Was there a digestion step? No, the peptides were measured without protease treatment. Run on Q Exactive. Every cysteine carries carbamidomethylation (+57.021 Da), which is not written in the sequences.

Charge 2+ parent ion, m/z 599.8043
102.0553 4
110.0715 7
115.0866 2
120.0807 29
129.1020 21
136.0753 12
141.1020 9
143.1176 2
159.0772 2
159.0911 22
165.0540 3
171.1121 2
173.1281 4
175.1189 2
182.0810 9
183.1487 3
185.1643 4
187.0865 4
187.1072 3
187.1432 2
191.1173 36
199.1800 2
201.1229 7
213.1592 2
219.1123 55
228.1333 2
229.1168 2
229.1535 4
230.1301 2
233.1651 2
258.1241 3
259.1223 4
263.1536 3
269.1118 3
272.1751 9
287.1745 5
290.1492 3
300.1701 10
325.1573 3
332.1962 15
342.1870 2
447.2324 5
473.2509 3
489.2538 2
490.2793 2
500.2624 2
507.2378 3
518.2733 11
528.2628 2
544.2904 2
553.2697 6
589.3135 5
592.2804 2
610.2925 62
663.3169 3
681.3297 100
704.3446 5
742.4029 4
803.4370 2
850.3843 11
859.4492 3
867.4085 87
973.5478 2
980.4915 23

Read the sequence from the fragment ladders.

The neutral mass is 1197.594 Da for the 2+ precursor at m/z 599.8043.

The y series goes from the C-terminus, and its starting value is water plus a proton (19.018):
y1 182.0810: +163.0632 = Y
y2 269.1118: +87.0308 = S
y(n) 553.2697: +284.1579 = a gap that may be Q + R (this step gives no order)
y(n) 610.2925: +57.0228 = G
y(n) 681.3297: +71.0372 = A
y(n) 867.4085: +186.0788 = W
y(n) 980.4915: +113.0830 = L/I
Taking the last y ion from MH+ leaves 218.11 = a gap that may be A + F (this step gives no order)

b series | from N-terminus | start H+ (1.007):
b2 219.1123: +218.1050 = a gap that may be A + F (this step gives no order)
b3 332.1962: +113.0839 = L/I
b4 518.2733: +186.0771 = W
b5 589.3135: +71.0402 = A
b(n) 859.4492: +270.1357 = a gap that may be N + R (this step gives no order)
Last b ion to MH+ minus water: 321.14 = unidentified residues

From b 859.4492, y 553.2697 and the neutral mass: 213.11 = a gap that may be G + R, or N + V (this step gives no order)
From b 859.4492, y 269.1118 and the neutral mass: 71.05 = A

Partial sequence: [218.1050 Da]LWAG[213.11 Da]ASY. Mass does not tell L from I, so L stands for either.

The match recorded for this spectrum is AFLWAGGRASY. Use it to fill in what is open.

- AF: calculated 218.106, observed 218.1050
- GR: calculated 213.123, observed 213.11
Peptide mass: 1197.593 Da (calculated).

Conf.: confident, 99%
Ions assigned: 182.08 -> y1 | 269.11 -> y2 | 553.27 -> y5 | 610.29 -> y6 | 681.33 -> y7 | 867.41 -> y8 | 980.49 -> y9 | 219.11 -> b2 | 332.20 -> b3 | 518.27 -> b4 | 589.31 -> b5 | 859.45 -> b8 | 592.28 -> y6-H2O | 663.32 -> y7-H2O | 850.38 -> y8-NH3 | 500.26 -> b4-H2O | 191.12 -> a2 | 490.28 -> a4 | 159.08 -> internal-AS | 230.13 -> internal-WA-CO | 258.12 -> internal-WA | 272.18 -> internal-LW-CO | 300.17 -> internal-LW | 342.19 -> internal-AGGR | 120.08 -> imm(F) | 136.08 -> imm(Y) | 159.09 -> imm(W)